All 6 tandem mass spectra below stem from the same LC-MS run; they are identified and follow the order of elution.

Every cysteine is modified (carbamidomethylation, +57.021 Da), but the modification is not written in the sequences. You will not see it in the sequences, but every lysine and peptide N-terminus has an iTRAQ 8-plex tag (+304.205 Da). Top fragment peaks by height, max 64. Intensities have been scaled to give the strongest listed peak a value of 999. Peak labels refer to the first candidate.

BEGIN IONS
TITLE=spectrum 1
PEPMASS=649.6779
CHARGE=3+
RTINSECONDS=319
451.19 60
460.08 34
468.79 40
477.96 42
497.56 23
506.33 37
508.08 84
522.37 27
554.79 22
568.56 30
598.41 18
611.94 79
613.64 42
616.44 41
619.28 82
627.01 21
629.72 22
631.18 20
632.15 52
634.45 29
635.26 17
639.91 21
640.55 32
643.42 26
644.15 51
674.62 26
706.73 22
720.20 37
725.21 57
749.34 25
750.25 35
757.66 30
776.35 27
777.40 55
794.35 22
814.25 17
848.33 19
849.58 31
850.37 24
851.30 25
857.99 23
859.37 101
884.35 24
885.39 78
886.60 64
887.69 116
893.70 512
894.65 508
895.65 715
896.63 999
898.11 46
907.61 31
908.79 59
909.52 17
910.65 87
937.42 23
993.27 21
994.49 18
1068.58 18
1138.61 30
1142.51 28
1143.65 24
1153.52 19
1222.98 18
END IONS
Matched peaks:
ion	m/z
y1 +K	451.19
y2 +G	508.08
y4 +GC	725.21
y7 +GPN	993.27
b4	794.35
b6++ +CG	506.33
b7++ +P	554.79
b10++ +NGC	720.20
b4-H2O	776.35
Putative IDs:
- RYGICGPNGCGK: probable
Order taken from the database: R1-I4, G9-C10

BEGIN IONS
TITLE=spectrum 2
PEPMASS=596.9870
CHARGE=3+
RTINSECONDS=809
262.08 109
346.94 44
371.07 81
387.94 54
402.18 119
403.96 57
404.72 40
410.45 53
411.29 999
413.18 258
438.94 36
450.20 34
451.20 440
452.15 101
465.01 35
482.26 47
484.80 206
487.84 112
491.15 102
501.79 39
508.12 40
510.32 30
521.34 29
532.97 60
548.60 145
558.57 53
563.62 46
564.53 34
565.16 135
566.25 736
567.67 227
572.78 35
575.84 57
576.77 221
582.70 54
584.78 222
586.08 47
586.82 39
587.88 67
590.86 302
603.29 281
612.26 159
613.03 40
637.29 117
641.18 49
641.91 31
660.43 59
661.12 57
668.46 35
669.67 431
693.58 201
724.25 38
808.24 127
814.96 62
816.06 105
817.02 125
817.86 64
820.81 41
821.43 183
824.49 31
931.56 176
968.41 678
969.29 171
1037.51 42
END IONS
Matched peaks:
ion	m/z
y1 +K	451.20
y2 +D	566.25
y3 +A	637.29
y4 +S	724.25
y5 +P	821.43
y5++	411.29
y6++ +C	491.15
y7++ +D	548.60
b2 +FI	565.16
b4 +QD	808.24
b5 +C	968.41
b5++	484.80
b7++ +PS	576.77
b8++ +A	612.26
y5-H2O++	402.18
b7-H2O++	567.67
b8-H2O++	603.29
b9++ or y9++	669.67
parent-H2O+++	590.86
b5 isotope	969.29
Putative IDs:
- FIQDCPSADK: secure
Order taken from the database: F1-I2

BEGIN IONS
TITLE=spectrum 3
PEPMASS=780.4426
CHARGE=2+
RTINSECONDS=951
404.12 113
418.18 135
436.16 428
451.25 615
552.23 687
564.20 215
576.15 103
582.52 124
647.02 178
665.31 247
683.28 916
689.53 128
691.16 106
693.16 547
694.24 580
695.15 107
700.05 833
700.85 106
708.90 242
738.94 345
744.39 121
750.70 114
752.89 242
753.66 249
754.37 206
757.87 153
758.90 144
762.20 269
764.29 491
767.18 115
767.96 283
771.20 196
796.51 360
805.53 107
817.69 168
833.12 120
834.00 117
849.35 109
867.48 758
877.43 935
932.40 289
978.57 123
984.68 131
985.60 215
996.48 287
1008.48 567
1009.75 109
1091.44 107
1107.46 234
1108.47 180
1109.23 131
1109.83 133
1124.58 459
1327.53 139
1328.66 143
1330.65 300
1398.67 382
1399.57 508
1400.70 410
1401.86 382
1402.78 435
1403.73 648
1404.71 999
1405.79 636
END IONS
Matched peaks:
ion	m/z
y1 +K	451.25
y2 +T	552.23
y3 +M	683.28
y4 +I	796.51
y5 +A	867.48
y6 +E	996.48
y7 +Q	1124.58
b1 +M	436.16
b2 +Q	564.20
b3 +E	693.16
b4 +A	764.29
b5 +I	877.43
b6 +M	1008.48
b7-H2O	1091.44
a3 or y3-H2O	665.31
Putative IDs:
- MQEAIMTK: secure
Order taken from the database: none

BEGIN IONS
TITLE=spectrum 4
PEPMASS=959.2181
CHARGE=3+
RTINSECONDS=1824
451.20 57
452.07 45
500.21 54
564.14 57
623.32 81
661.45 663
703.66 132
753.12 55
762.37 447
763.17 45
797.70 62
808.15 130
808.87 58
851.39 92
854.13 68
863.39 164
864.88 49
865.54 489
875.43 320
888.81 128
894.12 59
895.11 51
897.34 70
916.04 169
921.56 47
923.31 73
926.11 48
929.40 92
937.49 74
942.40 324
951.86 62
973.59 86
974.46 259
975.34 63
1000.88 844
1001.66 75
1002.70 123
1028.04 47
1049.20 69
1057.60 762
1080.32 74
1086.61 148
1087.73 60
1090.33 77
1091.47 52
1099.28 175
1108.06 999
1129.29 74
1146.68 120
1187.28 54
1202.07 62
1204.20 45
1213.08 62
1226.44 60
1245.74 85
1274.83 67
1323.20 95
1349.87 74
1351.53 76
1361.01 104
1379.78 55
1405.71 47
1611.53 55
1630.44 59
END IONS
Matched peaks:
ion	m/z
y1 +K	451.20
y2 +L	564.14
y3 +P	661.45
y4 +T	762.37
y5 +I	875.43
y6 +V	974.46
y8 +TA	1146.68
b5	1245.74
b5++	623.32
b6 +C	1405.71
b6++	703.66
b8++ +PL	808.15
b9++ +N	865.54
b10++ +T	916.04
b12++ +AV	1000.88
b13++ +I	1057.60
b14++ +T	1108.06
b16++ +PL	1213.08
b11-H2O++	942.40
b14-H2O++	1099.28
b16-H2O++	1204.20
y6 isotope	975.34
Putative IDs:
- KYETDCPLNTAVITPLK: secure
Order taken from the database: K1-D5, P7-L8

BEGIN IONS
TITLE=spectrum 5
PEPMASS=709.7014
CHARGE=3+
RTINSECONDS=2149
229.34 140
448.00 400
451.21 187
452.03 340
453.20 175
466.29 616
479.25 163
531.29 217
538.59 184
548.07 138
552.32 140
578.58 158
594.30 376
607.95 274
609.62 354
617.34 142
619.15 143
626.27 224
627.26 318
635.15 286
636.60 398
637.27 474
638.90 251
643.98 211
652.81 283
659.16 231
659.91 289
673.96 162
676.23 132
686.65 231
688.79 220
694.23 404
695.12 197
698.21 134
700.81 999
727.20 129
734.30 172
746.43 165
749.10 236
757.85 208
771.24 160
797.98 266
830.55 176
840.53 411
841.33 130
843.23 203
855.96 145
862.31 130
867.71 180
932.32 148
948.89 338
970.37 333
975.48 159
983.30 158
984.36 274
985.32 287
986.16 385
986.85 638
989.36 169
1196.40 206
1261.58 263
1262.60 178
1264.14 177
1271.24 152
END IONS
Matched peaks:
ion	m/z
y4	448.00
y8	970.37
y10 +LI	1196.40
b5++	466.29
b8++ +LID	637.27
b11++ +EYD	840.53
b13++ +SE	948.89
Putative IDs:
- REILDLIDEYDSEGR: probable
Order taken from the database: R1-D5, E9-D11, S12-E13, G14-R15

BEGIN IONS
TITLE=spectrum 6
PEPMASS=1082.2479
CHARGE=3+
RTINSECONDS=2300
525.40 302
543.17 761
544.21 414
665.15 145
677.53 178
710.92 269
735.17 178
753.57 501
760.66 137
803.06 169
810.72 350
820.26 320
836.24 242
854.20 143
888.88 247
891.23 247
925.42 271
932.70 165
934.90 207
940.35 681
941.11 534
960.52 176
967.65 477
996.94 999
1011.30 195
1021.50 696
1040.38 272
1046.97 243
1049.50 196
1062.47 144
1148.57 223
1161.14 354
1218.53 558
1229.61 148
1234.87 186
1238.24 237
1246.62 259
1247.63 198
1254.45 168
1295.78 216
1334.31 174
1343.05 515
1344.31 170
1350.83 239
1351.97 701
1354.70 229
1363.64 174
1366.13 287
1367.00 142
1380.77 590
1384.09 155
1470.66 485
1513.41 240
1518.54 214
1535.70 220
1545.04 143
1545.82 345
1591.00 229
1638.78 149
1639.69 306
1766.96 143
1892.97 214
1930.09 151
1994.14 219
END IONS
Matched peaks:
ion	m/z
y5	543.17
y7 +PL	753.57
y8 +G	810.72
y13	1366.13
b9++	677.53
b10++ +D	735.17
b12 +GL	1638.78
b12++	820.26
b13 +Q	1766.96
b14++ +L	940.35
b15++ +L	996.94
b16++ +V	1046.97
b18++ +DN	1161.14
b19++ +N	1218.53
b20++ +G	1246.62
b22++ +PL	1351.97
y12-H2O	1234.87
b22-H2O++	1343.05
b25-H2O++	1470.66
y13 isotope	1367.00
Putative IDs:
- QLYNGPVNYDGLQLLVDNNGPLGPTLR: probable
Order taken from the database: Q1-Y9, G11-L12, D17-N18, P21-L22, G23-R27

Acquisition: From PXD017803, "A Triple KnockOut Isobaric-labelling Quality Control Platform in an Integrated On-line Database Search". This sample is of Saccharomyces cerevisiae origin. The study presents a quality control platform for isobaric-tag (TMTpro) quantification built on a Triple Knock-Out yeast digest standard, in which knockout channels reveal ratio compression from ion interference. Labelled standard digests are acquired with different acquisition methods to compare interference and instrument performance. The sample was digested using trypsin. Fragmentation was carried out by CID. Fragment tolerance: 0.5 m/z.